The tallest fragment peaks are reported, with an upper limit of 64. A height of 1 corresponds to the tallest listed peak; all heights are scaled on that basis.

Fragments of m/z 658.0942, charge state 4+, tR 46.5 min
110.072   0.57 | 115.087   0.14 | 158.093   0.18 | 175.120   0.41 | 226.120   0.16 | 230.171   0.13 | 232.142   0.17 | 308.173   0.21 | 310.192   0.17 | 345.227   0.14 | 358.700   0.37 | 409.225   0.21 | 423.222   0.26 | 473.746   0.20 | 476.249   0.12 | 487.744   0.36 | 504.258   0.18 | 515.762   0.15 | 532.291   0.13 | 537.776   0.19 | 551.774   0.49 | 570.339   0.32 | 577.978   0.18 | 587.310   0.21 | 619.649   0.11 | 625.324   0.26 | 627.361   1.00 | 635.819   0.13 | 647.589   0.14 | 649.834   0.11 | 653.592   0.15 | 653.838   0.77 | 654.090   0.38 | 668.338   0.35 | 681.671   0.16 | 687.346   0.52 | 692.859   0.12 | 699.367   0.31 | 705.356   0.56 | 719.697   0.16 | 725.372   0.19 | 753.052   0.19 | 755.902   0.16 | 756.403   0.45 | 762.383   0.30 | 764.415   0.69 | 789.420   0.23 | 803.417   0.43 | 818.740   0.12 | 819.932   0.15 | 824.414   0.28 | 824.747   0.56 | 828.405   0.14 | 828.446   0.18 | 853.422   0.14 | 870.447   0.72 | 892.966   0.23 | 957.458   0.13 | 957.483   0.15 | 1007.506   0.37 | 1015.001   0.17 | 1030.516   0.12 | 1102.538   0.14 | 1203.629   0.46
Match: [TMT6plex]-TNRDEEQPARPVHNEGPQIGR (prob. 0.99)
Molecular formula: C106[13C]4H178N37[15N]O37
Monoisotopic mass: 2628.3320 Da
Matched intensity: 77%
Protein: Protein translocase subunit SecA (secA, Q24MT3)
Position in protein: 794-814
Annotated peaks:
imm H: 110.072
y1-NH3: 158.093
y1: 175.120
int QP: 226.120
whole tag: 230.171
y2: 232.142
y3: 345.227
b4 2+: 358.700
b5 2+: 423.222
b10 3+: 476.249
b6 2+: 487.744
y9 2+: 504.258
b7 2+: 551.774
y5: 570.339
b13 3+: 587.310
b14 3+: 625.324
y6: 627.361
b9 2+: 635.819
prec-H2O 4+: 653.592
prec-NH3 4+: 653.838
prec-NH3 4+ isotope: 654.090
b15 3+: 668.338
b16 3+: 687.346
b4-NH3: 699.367
b10-NH3 2+: 705.356
b17 3+: 719.697
y14-NH3 2+: 755.902
y7: 756.403
y14 2+: 764.415
b12-NH3 2+: 803.417
y15-NH3 2+: 819.932
b5-NH3: 828.405
y15 2+: 828.446
y8-NH3: 853.422
y8: 870.447
y16 2+: 892.966
b6-NH3: 957.458
y17 2+: 957.483
y9: 1007.506
y18 2+: 1015.001
b16 2+: 1030.516
b7: 1102.538
y11: 1203.629

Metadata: The sample was taken from Desulfitobacterium hafniense DCB-2. The sample: strain: DCB-2; material: cells; extract: OFF-Gel peptide fraction; fraction: 05. Protease used: trypsin. Note that the data were acquired on Orbitrap Fusion Lumos with HCD fragmentation.